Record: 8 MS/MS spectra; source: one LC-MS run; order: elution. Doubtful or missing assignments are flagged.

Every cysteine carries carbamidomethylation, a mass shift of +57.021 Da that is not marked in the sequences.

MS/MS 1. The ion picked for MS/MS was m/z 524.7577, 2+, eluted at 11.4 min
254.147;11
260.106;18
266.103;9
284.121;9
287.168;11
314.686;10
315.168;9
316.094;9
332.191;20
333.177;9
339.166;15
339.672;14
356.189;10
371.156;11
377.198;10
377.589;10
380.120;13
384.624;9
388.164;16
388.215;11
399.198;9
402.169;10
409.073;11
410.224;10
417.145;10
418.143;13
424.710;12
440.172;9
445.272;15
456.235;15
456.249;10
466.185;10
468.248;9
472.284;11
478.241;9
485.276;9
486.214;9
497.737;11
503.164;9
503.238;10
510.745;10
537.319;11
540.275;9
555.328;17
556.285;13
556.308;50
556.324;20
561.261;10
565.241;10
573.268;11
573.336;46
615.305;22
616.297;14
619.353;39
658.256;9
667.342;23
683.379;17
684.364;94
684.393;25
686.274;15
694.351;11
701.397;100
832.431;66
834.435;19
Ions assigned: [(701.40, "y6"), (684.36, "y6-NH3"), (832.43, "y7"), (556.31, "y5-NH3"), (573.34, "y5"), (332.19, "y3"), (388.16, "int. MQQ"), (445.27, "y4"), (287.17, "y5^2"), (356.19, "int. QLN"), (315.17, "y3-NH3")]
Putative peptide: SEMQQLNAK
Reliability: strong
Precursor error: -1.0 ppm | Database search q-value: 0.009 | Precursor neutral mass: 1047.501 Da

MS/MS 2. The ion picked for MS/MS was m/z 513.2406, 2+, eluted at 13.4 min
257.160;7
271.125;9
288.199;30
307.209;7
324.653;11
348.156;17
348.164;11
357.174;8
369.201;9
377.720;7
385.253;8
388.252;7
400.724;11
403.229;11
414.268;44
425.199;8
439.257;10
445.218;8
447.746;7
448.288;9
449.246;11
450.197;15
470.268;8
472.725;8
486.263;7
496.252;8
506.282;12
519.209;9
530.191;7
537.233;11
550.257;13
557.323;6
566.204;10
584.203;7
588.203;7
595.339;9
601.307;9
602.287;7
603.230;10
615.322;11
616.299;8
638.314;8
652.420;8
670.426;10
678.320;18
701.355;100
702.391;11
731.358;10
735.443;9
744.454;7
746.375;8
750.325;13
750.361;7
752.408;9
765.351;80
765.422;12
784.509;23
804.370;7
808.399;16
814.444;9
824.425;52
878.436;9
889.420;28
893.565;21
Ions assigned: [(701.36, "y6-CH4SO"), (765.35, "y6"), (288.20, "y2"), (678.32, "y5"), (348.16, "b3"), (550.26, "y4"), (403.23, "y3"), (878.44, "y7"), (486.26, "y4-CH4SO")]
Putative peptide: M[Oxidation]ISQM[Oxidation]DIR
Reliability: strong
Precursor error: -1.5 ppm | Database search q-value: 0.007 | Precursor neutral mass: 1024.467 Da

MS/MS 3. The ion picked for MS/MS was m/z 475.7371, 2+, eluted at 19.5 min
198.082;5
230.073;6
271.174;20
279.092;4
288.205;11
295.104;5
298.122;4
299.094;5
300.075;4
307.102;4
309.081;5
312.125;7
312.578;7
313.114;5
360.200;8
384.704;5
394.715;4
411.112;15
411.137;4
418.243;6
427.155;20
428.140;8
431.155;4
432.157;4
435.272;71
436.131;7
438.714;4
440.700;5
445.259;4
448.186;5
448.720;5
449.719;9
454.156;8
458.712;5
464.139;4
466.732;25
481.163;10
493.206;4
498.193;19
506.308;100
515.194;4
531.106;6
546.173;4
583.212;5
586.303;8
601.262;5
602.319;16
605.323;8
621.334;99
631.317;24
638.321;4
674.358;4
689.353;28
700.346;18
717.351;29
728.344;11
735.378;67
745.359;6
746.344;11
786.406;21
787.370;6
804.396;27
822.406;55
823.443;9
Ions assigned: [(506.31, "y4"), (621.33, "y5"), (435.27, "y3"), (735.38, "y6"), (822.41, "y7"), (804.40, "y7-H2O"), (466.73, "p-H2O^2"), (427.16, "b4-H2O"), (271.17, "y2-NH3"), (498.19, "b5-H2O"), (288.21, "y2"), (428.14, "b4-NH3"), (312.13, "b3-H2O"), (418.24, "y3-NH3"), (313.11, "b3-NH3")]
Putative peptide: QSNDAFLR
Reliability: very strong
Precursor error: -2.2 ppm | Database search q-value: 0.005 | Precursor neutral mass: 949.460 Da

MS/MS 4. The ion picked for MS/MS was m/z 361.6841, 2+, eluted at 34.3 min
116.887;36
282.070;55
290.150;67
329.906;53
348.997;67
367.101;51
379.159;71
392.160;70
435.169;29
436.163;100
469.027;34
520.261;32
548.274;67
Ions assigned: none
Putative peptide: no confident match
Precursor neutral mass: 721.354 Da

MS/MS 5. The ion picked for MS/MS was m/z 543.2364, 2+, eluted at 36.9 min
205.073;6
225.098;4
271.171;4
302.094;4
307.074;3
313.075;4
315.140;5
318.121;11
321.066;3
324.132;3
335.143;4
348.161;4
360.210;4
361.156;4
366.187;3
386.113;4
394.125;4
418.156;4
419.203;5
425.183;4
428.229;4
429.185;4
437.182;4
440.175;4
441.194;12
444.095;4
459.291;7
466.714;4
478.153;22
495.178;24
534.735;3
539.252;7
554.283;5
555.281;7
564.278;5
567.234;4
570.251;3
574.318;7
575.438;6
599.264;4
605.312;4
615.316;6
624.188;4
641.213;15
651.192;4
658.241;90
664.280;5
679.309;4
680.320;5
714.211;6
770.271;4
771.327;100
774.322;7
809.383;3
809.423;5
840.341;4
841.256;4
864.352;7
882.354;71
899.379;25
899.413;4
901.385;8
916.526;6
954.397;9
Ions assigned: [(771.33, "y5"), (658.24, "y4"), (882.35, "y6-NH3"), (899.38, "y6"), (495.18, "y3"), (478.15, "y3-NH3"), (641.21, "y4-NH3"), (318.12, "y2-NH3"), (315.14, "b2"), (437.18, "int. IYC"), (428.23, "b3"), (335.14, "y2"), (321.07, "int. CC")]
Putative peptide: WQIYCCR
Reliability: strong
Precursor error: -0.0 ppm | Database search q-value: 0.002 | Precursor neutral mass: 1084.458 Da

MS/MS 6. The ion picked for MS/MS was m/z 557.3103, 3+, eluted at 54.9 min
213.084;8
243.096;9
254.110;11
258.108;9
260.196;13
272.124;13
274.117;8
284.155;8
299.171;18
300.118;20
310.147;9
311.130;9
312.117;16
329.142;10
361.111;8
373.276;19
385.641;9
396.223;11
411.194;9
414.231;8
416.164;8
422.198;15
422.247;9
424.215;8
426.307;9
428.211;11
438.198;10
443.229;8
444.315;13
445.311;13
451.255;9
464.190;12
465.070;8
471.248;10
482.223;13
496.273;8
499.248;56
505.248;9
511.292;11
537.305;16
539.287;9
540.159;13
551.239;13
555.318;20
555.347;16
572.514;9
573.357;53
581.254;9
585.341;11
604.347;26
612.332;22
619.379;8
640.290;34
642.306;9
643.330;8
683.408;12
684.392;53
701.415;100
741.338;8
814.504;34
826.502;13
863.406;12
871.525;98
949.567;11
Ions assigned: [(701.42, "y6"), (684.39, "y6-NH3"), (573.36, "y5"), (814.50, "y7"), (373.28, "y3"), (299.17, "b3"), (555.35, "y5-H2O"), (260.20, "y2"), (683.41, "y6-H2O"), (329.14, "int. QAE")]
Putative peptide: AVQDENAKLQAEILK
Reliability: strong
Precursor error: +2.6 ppm | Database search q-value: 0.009 | Precursor neutral mass: 1668.909 Da

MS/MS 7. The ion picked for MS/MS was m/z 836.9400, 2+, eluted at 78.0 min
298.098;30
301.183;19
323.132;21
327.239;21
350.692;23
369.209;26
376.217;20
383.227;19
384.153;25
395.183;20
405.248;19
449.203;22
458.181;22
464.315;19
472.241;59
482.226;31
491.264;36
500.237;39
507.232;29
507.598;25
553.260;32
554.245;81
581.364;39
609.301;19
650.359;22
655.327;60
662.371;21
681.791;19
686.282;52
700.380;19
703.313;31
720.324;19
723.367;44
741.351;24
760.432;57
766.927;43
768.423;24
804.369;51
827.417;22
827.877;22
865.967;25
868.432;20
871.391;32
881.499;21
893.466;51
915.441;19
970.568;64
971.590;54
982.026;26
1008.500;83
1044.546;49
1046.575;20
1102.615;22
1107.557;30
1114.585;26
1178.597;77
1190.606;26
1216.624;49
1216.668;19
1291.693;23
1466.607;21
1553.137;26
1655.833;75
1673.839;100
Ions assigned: [(970.57, "y9"), (760.43, "y7"), (686.28, "b7-NH3"), (1216.62, "y11"), (723.37, "y14^2"), (491.26, "y4"), (703.31, "b7"), (301.18, "a3")]
Putative peptide: LNTGADMPIVGLGTWK
Reliability: strong
Precursor error: +0.0 ppm | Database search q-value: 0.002 | Precursor neutral mass: 1671.865 Da

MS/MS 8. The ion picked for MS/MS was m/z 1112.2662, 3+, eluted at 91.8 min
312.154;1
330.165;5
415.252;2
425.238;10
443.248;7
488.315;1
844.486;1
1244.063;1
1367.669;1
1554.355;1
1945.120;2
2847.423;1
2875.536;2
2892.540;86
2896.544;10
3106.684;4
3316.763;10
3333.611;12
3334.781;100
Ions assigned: [(3334.78, "p"), (2892.54, "y27"), (425.24, "b4-H2O"), (443.25, "b4"), (330.17, "b3"), (3106.68, "y29"), (2875.54, "y27-NH3"), (415.25, "a4"), (1945.12, "y18"), (2847.42, "b27"), (312.15, "b3-H2O"), (488.32, "y4"), (844.49, "y15^2")]
Putative peptide: EVTIPGNTNSYTISGLKPGLTYEGQLISILR
Reliability: weak
Precursor neutral mass: 3333.777 Da

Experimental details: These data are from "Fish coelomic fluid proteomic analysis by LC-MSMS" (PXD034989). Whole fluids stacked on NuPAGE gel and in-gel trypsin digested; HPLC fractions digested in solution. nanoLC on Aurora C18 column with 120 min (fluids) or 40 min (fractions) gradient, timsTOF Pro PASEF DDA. Digestion enzyme: trypsin. MS instrument: timsTOF Pro.